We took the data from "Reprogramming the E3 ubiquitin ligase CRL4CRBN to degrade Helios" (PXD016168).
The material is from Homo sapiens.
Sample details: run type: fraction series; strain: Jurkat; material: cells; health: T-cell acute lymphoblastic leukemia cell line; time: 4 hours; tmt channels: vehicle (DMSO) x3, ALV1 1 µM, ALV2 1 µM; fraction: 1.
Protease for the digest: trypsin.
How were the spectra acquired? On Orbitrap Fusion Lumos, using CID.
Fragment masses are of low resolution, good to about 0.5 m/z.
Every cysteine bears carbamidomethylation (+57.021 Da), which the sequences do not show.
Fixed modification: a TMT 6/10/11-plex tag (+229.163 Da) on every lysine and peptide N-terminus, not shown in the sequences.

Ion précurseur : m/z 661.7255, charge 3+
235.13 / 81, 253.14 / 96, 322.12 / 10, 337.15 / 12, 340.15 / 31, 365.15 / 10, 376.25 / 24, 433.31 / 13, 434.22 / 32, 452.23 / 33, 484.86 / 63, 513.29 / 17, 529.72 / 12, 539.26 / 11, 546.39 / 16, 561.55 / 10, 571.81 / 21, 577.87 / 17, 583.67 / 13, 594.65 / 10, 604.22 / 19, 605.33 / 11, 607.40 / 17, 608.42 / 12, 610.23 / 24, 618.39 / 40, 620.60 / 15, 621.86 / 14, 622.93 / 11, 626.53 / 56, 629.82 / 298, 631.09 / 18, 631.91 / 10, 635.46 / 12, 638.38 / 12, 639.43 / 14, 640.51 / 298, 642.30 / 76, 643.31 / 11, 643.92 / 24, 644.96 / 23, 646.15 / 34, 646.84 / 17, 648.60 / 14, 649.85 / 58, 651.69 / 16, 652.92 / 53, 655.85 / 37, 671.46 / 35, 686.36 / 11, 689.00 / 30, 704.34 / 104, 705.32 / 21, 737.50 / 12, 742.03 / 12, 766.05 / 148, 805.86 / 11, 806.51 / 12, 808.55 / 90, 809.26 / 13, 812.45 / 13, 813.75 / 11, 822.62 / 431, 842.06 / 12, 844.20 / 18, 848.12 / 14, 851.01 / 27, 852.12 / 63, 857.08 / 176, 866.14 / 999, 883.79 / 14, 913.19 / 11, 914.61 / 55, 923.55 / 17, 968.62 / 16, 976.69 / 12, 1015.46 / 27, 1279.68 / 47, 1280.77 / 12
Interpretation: VALEGLRPTIPPGISPH
Confidence in the match: secure, 99%
Monoisotopic mass: 1982.1516 Da
Error: +1.6 ppm
Explained intensity: 63%
Bonds covered: 8 of 16
Protein: Scaffold protein ILK (ILK, Q13418)
Protein's organism: Homo sapiens
Cleavage: one end was not made by the enzyme
Fragment assignments:
235.13: y2-18
253.14: y2
340.15: y3
640.51: b10^2+
642.30: b4
643.31: b4 isotope
655.85: parent-18^3+
689.00: b11^2+
704.34: y7
705.32: y7 isotope
766.05: b13^2+
822.62: b14^2+
857.08: b15-18^2+
866.14: b15^2+
914.61: b16^2+
1015.46: y10
1279.68: b10
1280.77: b10 isotope